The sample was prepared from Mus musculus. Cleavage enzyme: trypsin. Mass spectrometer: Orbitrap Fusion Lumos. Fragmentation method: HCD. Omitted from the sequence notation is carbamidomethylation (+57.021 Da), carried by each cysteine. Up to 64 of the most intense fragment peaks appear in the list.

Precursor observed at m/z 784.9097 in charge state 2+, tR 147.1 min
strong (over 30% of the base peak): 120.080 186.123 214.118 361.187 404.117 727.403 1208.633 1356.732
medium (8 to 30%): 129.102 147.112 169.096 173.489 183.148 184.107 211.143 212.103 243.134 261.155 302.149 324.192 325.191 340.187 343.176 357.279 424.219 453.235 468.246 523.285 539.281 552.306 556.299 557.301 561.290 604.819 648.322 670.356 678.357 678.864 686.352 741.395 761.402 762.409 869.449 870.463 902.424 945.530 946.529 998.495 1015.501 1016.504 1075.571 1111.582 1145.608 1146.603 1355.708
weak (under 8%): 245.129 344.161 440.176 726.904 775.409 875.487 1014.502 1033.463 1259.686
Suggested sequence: NVFPLEQAFVYNK [firm]
Elemental formula: C75H109N17O20
Monoisotopic mass: 1567.8035 Da
Explained intensity: 61%
Bond coverage: 11 of 12
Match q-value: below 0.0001
Protein match: Alpha-N-acetylglucosaminidase (Naglu, O88325)
Residues: 698-710
Taxon: Mus musculus
Residues whose order the peaks leave open: N1-V2
Fragment assignments:
y1+ 147.112
y2+ 261.155
y3+ 424.219
y4+ 523.285
y5+ 670.356
y6+ 741.395
y7+ 869.449
y8+ 998.495
y9+ 1111.582
y9++ 556.299
y10+ 1208.633
y10++ 604.819
y11+ 1355.708
y11++ 678.357
b2+ 214.118
b3+ 361.187
b10+ 1145.608
y1-H2O+ 129.102
b3-H2O+ 343.176
b3-NH3+ 344.161
a2+ 186.123
int PL-CO 183.148
int PL 211.143
int LE 243.134
int FP 245.129
int PLE 340.187
int PLEQ 468.246
int PLEQA 539.281
int PLEQAF 686.352
immonium F 120.080
y11++ M+1 678.864
Further peaks fit a co-eluting peptide: NPPLAEALLSGDLEK (2+), giving b2+ 212.103, y5+ 561.290, y6+ 648.322, y7+ 761.402, y9+ 945.530